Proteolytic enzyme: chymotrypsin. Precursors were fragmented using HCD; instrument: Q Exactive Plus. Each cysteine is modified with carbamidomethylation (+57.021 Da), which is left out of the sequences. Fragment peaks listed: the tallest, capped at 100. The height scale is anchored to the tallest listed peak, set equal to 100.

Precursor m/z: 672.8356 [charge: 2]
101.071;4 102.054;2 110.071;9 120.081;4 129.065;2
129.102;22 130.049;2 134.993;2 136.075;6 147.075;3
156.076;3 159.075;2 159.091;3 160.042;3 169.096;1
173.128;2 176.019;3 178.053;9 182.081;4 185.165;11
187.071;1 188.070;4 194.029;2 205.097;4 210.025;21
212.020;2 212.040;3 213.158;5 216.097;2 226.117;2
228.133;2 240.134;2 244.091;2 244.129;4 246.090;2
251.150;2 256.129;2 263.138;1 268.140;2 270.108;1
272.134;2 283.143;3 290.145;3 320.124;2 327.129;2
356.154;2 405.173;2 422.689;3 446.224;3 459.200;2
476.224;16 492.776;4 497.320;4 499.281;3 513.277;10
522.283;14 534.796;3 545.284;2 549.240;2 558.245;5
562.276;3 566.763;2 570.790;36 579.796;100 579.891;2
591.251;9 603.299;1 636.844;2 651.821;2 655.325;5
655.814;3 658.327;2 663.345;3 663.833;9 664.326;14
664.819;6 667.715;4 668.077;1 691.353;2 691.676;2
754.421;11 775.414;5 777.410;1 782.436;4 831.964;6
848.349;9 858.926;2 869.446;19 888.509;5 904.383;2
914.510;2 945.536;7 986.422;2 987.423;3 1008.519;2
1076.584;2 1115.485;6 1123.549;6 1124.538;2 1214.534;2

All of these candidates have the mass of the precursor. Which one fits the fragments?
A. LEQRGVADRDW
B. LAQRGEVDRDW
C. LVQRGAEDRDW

The answer is C. The number of matched b and y ions is 8 for A, 8 for B and 12 for C.

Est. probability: 99%
Fragment ions: 101.071 (imm. Q) | 102.054 (imm. E) | 159.091 (imm. W) | 185.165 (a2) | 205.097 (y1) | 213.158 (b2) | 320.124 (y2) | 459.200 (y3-NH3) | 476.224 (y3) | 497.320 (b4) | 513.277 (b9++) | 558.245 (y9-NH3++) | 562.276 (b10-NH3++) | 566.763 (y9++) | 570.790 (b10++) | 591.251 (y4) | 663.833 (p-H2O++) | 664.326 (p-NH3++) | 754.421 (b7) | 848.349 (y7) | 869.446 (b8) | 987.423 (y8-NH3) | 1008.519 (b9-NH3) | 1115.485 (y9-NH3) | 1123.549 (b10-NH3)